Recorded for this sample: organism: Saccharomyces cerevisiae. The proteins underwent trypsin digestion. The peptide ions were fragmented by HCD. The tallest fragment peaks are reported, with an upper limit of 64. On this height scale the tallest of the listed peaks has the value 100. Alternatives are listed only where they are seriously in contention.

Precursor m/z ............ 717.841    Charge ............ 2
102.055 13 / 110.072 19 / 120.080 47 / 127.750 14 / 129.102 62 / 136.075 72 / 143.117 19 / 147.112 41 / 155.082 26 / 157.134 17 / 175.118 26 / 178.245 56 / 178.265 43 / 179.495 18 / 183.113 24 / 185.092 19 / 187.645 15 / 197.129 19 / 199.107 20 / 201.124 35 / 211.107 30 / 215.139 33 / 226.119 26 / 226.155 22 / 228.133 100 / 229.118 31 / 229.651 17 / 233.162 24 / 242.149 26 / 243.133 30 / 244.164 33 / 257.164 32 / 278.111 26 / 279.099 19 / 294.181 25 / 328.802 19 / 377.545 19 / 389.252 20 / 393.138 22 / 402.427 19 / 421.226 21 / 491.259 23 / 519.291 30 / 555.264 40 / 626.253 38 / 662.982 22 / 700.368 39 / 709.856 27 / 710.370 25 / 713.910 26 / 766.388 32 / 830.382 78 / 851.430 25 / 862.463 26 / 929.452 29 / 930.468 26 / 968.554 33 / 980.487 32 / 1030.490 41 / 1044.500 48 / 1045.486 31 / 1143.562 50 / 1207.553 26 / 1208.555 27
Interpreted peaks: y_1+ (147.112), y_4+ (555.264), y_6+ (830.382), y_7+ (929.452), y_8+ (1044.500), y_9+ (1207.553), b_2+ (228.133), y_1-H2O+ (129.102), y_4-CH4SO+ (491.259), y_6-CH4SO+ (766.388), y_8-CH4SO+ (980.487), b_2-NH3+ (211.107), internal NYD (393.138), F immonium (120.080), Y immonium (136.075), y_9+ M+1 (1208.555)
Leading candidate: INYDVFQFM(ox)NK - almost certain
Modified residues: oxidation on M9 | Theoretical neutral mass: 1433.6649 Da | Explained intensity: 36% | Cleavages seen: 6 of 10 | Neutral mass: 1433.667 Da | Residues the ladder does not order: I1-N2, F6-Q7, F8-N10